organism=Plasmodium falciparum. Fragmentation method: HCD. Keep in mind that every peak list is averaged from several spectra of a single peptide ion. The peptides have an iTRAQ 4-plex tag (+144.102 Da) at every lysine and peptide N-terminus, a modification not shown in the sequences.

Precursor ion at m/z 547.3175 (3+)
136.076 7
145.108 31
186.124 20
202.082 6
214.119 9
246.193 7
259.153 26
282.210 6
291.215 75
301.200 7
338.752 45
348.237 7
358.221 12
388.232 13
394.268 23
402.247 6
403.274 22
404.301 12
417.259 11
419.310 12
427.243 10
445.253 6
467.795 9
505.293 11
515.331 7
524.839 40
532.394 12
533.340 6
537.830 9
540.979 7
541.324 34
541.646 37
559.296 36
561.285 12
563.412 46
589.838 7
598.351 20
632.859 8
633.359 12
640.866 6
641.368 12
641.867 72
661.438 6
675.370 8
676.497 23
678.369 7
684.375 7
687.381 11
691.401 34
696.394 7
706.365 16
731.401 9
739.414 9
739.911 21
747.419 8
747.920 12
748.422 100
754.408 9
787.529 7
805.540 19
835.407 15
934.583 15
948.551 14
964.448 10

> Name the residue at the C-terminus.
K (lysine).

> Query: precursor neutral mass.
By the relation M = (m/z − 1.00728) × 3, M is 1638.931 Da.

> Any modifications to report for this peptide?
No, none.

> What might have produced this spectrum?
NVSNFEEIKK - 0.99

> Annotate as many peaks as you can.
291.215 -> y_1, 563.412 -> y_2, 282.210 -> y_2^2, 676.497 -> y_3, 338.752 -> y_3^2, 805.540 -> y_4, 403.274 -> y_4^2, 934.583 -> y_5, 467.795 -> y_5^2, 541.324 -> y_6^2, 598.351 -> y_7^2, 641.867 -> y_8^2, 691.401 -> y_9^2, 259.153 -> b_1, 358.221 -> b_2, 445.253 -> b_3, 559.296 -> b_4, 706.365 -> b_5, 835.407 -> b_6, 964.448 -> b_7, 675.370 -> b_9^2, 787.529 -> y_4-H2O, 394.268 -> y_4-H2O^2, 589.838 -> y_7-NH3^2, 632.859 -> y_8-H2O^2, 633.359 -> y_8-NH3^2, 427.243 -> b_3-H2O, 417.259 -> a_3, 678.369 -> a_5, 541.646 -> p-NH3^3, 202.082 -> internal SN, 515.331 -> internal EIK, 145.108 -> cleaved tag

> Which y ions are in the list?
y1, y2, y3, y4, y5, y6, y7, y8 and y9.

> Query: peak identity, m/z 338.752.
Ion y_3^2 is the peak at m/z 338.752: the last 3 residues (IKK), charge 2+.

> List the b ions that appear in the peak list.
b1, b2, b3, b4, b5, b6, b7 and b9.